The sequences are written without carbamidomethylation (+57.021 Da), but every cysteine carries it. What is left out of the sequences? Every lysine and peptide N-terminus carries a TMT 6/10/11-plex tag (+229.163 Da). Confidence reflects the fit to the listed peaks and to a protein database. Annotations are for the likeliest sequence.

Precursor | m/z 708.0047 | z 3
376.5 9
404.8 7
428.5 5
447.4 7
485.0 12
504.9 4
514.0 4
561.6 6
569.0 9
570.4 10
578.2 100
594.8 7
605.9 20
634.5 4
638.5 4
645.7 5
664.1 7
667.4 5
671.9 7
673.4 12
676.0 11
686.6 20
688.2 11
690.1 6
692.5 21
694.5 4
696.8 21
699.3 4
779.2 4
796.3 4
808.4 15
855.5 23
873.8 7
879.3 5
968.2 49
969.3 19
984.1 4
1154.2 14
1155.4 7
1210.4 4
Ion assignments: 376.5: y1 | 447.4: y2 | 485.0: b6^2 | 569.0: y8-H2O^2 | 578.2: y8^2 | 634.5: y9^2 | 664.1: b9^2 | 692.5: y4-NH3 | 796.3: y5 | 855.5: b5
Plausible peptides: {"CTSYNIPCTSDM(ox)AK": "very strong, 99%"}
Theoretical neutral mass: 2120.9946 Da
Explained intensity: 39%
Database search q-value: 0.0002
Protein: Protein transport protein Sec24C (SEC24C, P53992)
Residues whose order the peaks leave open: C1-N5, P7-T9, S10-M12

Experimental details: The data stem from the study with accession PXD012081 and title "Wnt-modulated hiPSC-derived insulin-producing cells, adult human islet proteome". Organism(s): Homo sapiens. Experimental condition: run type: fraction series; material: hiPSC-derived pancreatic endocrine cells and adult pancreatic islets (mixed in TMT pool); extract: basic pH reversed-phase peptide fraction. Digestion: trypsin. The fragmentation method was CID, and the measurements were made on Orbitrap Fusion. Fragment m/z values are accurate only to about 0.5.